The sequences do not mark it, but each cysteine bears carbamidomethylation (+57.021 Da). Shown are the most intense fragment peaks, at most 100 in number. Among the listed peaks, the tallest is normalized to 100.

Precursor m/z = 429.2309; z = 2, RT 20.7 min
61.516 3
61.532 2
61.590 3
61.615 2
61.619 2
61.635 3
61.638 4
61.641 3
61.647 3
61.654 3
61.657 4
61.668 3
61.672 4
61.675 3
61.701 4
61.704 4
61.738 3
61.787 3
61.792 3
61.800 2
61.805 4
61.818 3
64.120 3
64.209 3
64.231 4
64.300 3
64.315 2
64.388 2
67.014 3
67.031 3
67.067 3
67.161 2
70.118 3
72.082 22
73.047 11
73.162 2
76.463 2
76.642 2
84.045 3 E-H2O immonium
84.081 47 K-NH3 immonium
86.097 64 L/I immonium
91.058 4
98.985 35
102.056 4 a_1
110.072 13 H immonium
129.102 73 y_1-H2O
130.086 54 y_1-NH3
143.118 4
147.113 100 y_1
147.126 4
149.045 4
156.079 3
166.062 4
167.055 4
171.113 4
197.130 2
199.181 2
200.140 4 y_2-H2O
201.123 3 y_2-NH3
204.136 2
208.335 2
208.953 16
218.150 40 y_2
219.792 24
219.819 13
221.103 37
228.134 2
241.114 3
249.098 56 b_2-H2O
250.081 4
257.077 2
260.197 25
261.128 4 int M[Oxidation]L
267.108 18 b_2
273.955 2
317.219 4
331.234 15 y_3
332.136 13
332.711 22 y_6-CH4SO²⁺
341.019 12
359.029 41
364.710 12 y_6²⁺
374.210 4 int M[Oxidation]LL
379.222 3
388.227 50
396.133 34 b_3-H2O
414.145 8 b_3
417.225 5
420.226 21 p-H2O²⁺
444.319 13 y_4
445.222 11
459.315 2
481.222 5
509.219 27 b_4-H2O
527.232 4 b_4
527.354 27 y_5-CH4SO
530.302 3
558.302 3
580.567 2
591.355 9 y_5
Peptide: EHM[Oxidation]LLAK, 0.99
Modified residues: oxidation on M3; Elemental formula: C37H64N10O11S; Theoretical neutral mass: 856.4477 Da; Cleavages seen: 6 of 6

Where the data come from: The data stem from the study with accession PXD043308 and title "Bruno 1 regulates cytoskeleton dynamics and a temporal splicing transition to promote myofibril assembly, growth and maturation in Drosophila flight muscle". The sample comes from Drosophila melanogaster. Experimental condition: material: flight muscle. The enzyme used for digestion was trypsin. Fragmentation: HCD; instrument: Q Exactive HF.